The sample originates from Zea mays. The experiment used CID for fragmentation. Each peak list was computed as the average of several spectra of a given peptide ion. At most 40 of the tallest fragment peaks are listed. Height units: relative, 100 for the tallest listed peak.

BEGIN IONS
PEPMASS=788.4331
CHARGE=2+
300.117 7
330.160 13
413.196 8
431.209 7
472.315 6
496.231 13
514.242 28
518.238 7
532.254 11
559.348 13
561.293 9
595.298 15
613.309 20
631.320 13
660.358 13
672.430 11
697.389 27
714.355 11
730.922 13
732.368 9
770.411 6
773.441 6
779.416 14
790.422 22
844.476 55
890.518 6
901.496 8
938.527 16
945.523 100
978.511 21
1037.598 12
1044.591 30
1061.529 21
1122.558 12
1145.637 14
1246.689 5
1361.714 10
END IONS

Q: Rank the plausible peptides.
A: {"TIDTTVTGDLSAIIR": "99%"}

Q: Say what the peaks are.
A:
y9: 945.523
y8: 844.476
y10: 1044.591
b5-H2O: 514.242
b6-H2O: 613.309
y11: 1145.637
prec-H2O++: 779.416
b3: 330.160
b6: 631.320
y5: 559.348
b5: 532.254
b7-H2O: 714.355
y6: 672.430
y13: 1361.714
b7: 732.368
b4-H2O: 413.196
b4: 431.209
y4: 472.315
y12: 1246.689

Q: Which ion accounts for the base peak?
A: You are looking at y9 at m/z 945.523, which corresponds to the last 9 residues (TGDLSAIIR), charge 1+.

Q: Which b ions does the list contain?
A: b3, b4, b5, b6 and b7.